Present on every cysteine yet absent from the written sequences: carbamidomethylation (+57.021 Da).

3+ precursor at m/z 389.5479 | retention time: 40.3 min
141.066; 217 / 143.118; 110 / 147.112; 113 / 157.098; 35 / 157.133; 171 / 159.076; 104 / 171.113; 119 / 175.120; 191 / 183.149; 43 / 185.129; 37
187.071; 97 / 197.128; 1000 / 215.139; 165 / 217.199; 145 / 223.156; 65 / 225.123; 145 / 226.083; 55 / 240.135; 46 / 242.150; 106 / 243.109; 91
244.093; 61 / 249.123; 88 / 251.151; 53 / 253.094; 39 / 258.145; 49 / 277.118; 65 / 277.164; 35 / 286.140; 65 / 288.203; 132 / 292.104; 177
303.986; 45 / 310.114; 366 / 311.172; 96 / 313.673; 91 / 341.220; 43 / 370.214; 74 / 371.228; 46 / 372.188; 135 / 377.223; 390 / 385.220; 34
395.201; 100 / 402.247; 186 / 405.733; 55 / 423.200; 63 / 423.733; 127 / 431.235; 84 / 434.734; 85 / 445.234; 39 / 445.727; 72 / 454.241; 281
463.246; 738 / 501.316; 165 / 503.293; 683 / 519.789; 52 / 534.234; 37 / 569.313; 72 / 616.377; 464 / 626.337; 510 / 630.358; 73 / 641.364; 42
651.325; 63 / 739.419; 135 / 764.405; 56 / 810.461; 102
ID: ADGLALGGSHLR [99%]
Share of listed intensity explained: 18%
Bonds covered: 8 of 11
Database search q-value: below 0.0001
Source protein: Ribonucleoprotein PTB-binding 1 (RAVER1, A0A3Q1MGH1)
Taxon: Bos taurus
Neutral mass: 1165.622 Da
Order taken from the database: A1-D2, G8-H10
Fragment ions:
141.066; 217 [none] / 143.118; 110 [none] / 147.112; 113 [none] / 157.098; 35 [none] / 157.133; 171 [none] / 159.076; 104 [a2] / 171.113; 119 [none] / 175.120; 191 [y1] / 183.149; 43 [none] / 185.129; 37 [none]
187.071; 97 [b2] / 197.128; 1000 [none] / 215.139; 165 [none] / 217.199; 145 [none] / 223.156; 65 [none] / 225.123; 145 [none] / 226.083; 55 [b3-H2O] / 240.135; 46 [none] / 242.150; 106 [none] / 243.109; 91 [none]
244.093; 61 [b3] / 249.123; 88 [none] / 251.151; 53 [none] / 253.094; 39 [none] / 258.145; 49 [none] / 277.118; 65 [none] / 277.164; 35 [none] / 286.140; 65 [none] / 288.203; 132 [y2] / 292.104; 177 [none]
303.986; 45 [none] / 310.114; 366 [none] / 311.172; 96 [none] / 313.673; 91 [y6++] / 341.220; 43 [none] / 370.214; 74 [y7++] / 371.228; 46 [none] / 372.188; 135 [none] / 377.223; 390 [none] / 385.220; 34 [none]
395.201; 100 [none] / 402.247; 186 [none] / 405.733; 55 [y8++] / 423.200; 63 [none] / 423.733; 127 [none] / 431.235; 84 [none] / 434.734; 85 [none] / 445.234; 39 [none] / 445.727; 72 [none] / 454.241; 281 [none]
463.246; 738 [none] / 501.316; 165 [none] / 503.293; 683 [none] / 519.789; 52 [none] / 534.234; 37 [none] / 569.313; 72 [y5] / 616.377; 464 [none] / 626.337; 510 [y6] / 630.358; 73 [none] / 641.364; 42 [none]
651.325; 63 [none] / 739.419; 135 [y7] / 764.405; 56 [none] / 810.461; 102 [y8]

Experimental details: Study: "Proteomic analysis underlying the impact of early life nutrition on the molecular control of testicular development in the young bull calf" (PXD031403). This sample is of Bos taurus origin. Conditions of this sample: material: testes parenchyma. Protein cleavage by trypsin. For these measurements the instrument was Q Exactive and fragmentation was done by HCD.